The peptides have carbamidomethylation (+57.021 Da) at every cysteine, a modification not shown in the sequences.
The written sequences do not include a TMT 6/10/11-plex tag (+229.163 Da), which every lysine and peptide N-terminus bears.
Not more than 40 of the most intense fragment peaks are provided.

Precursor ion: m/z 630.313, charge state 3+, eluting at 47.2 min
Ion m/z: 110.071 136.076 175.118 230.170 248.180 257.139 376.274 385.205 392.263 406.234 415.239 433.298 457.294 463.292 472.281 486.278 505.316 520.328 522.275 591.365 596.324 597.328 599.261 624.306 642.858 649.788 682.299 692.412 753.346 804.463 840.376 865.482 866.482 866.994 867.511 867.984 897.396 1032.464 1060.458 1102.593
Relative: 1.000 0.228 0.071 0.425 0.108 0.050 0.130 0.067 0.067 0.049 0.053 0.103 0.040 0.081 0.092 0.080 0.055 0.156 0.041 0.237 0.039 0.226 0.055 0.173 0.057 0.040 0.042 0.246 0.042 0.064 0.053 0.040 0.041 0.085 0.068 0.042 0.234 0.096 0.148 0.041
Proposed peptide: YECASGYHTASGK (almost certain, 99%)
Elemental formula: C76[13C]8H127N19[15N]2O26S | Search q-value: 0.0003 | Protein match: Coagulation factor XIII B chain (F13B, Q2TBQ1) | Position in protein: 178-190 | Species: Bos taurus | Neutral mass: 1887.917 Da
Ion assignments: 110.071 = Imm-H, 136.076 = Imm-Y, 230.170 = cleaved tag, 376.274 = y1, 406.234 = y6-18^2, 415.239 = y6^2, 433.298 = y2, 520.328 = y3, 522.275 = b2, 591.365 = y4, 599.261 = b8^2, 624.306 = parent-18^3, 649.788 = b9^2, 682.299 = b3, 692.412 = y5, 753.346 = b4, 840.376 = b5, 897.396 = b6, 1032.464 = a7, 1060.458 = b7

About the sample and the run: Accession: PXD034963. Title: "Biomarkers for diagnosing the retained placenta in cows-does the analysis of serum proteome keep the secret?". Sample source (organism): Bos taurus. Sample details: material: serum; time: 12-24 h after calving; mixed groups: retained placenta and physiologic puerperium samples plus pooled internal standard. Proteolysis: trypsin. The mass spectrometer used for acquisition was Q Exactive.